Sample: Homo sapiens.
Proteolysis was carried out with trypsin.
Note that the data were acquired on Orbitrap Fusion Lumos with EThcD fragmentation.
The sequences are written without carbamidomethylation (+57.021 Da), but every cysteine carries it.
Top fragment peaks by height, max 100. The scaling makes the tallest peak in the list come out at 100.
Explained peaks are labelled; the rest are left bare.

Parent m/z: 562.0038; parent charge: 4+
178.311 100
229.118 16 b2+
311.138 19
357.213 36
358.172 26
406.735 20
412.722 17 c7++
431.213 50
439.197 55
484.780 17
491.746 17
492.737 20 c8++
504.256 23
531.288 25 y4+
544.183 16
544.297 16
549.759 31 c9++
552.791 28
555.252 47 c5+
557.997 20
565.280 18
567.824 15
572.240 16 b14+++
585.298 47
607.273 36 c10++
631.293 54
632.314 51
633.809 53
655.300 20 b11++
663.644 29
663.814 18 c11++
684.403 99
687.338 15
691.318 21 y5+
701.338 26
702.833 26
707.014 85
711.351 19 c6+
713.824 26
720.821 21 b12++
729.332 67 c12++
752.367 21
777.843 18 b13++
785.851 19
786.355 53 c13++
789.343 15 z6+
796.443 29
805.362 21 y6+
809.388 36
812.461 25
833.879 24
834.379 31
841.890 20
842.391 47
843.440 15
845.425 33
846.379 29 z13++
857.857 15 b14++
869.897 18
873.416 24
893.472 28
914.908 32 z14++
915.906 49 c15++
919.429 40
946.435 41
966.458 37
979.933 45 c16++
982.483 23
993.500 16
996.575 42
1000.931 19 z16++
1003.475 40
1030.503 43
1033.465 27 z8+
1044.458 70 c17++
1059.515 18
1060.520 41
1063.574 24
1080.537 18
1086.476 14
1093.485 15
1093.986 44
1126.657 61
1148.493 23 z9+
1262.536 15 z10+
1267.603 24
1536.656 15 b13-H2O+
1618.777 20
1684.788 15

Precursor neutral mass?
Applying (m/z − 1.00728) × 4 yields 2243.986 Da.

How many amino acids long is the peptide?
Length: 18 residues.

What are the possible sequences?
IDDGHRLCNDLMNCVQER
Reliability: 0.99

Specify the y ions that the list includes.
y4, y5 and y6.

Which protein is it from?
Protein kinase C and casein kinase substrate in neurons protein 1 (PACSIN1, Q9BY11), residues 32 to 49.

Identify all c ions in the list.
c5, c6, c7, c8, c9, c10, c11, c12, c13, c15, c16 and c17.

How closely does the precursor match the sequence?
The expected m/z is 562.0031, making the error +1.2 ppm.